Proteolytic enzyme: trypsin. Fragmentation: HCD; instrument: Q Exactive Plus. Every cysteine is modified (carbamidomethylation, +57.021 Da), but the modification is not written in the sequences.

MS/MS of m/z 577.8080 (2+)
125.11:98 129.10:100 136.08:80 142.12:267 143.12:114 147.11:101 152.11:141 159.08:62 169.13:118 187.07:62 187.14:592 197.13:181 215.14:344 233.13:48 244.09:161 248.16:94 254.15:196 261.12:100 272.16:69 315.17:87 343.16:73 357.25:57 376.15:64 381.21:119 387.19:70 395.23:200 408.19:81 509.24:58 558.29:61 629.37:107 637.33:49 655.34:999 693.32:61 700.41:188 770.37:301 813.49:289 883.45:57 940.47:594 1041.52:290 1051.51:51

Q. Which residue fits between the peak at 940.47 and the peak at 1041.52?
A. It works out to 101.05, which fits threonine (T) (residue mass 101.05).

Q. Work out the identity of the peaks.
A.
y1-H2O 129.10
immonium Y 136.08
y1 147.11
TG internal 159.08
a2 187.14
b2-H2O 197.13
b2 215.14
PY-CO internal 233.13
y2 248.16
b3-H2O 254.15
PY internal 261.12
b3 272.16
DPY internal 376.15
TGID internal 387.19
y3 395.23
PYF internal 408.19
PYFT internal 509.24
y4 558.29
y5-H2O 637.33
y5 655.34
y6 770.37
y7 883.45
y8 940.47
y9 1041.52

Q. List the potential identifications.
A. LTGIDPYFTK
P(correct): 0.99
Probable co-eluting peptide: DAGVIAGLNVAR (2+, m/z 578.33): b2 187.07, b3 244.09, b4 343.16, y6 629.37, y7 700.41, y8 813.49